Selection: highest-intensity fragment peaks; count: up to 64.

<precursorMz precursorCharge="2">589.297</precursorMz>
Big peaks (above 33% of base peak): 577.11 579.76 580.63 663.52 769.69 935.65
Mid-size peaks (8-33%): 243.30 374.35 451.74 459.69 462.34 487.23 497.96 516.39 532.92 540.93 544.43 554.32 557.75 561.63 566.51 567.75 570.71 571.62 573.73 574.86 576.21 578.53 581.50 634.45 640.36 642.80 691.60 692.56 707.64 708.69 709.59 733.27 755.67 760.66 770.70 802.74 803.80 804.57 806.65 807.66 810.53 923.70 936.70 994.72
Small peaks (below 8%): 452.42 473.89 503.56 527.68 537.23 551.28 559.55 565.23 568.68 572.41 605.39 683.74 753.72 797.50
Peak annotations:
* 374.35 = y3 +AQR
* 544.43 = y5 +GL
* 691.60 = y6 +F
* 806.65 = y7 +D
* 935.65 = y8 +E
* 532.92 = y9(2+) +E
* 243.30 = b2 +LE
* 487.23 = b4 +ED
* 634.45 = b5 +F
* 804.57 = b7 +GL
* 580.63 = p-H2O(2+)
* 692.56 = y6 isotope
* 807.66 = y7 isotope
* 936.70 = y8 isotope
Candidate: LEEDFGLAQR
Assignment confidence: 99%
Elemental formula: C51H80N14O18; Calculated mass: 1176.5775 Da; Cleavages seen: 6 of 9; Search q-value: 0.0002; Order taken from the database: G6-L7, A8-R10

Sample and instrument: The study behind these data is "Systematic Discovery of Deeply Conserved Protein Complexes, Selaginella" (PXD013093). The sample derives from Selaginella moellendorffii. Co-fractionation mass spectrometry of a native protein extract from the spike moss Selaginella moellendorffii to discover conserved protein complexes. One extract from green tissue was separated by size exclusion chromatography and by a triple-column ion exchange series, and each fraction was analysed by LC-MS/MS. Sample details: run type: fraction series; material: green tissue; extract: native protein extract, size exclusion chromatography; fraction: SEC fraction 06. The digesting enzyme was trypsin. The instrument used was Orbitrap Fusion Lumos. Low-resolution MS/MS; allow 0.5 m/z on fragment masses.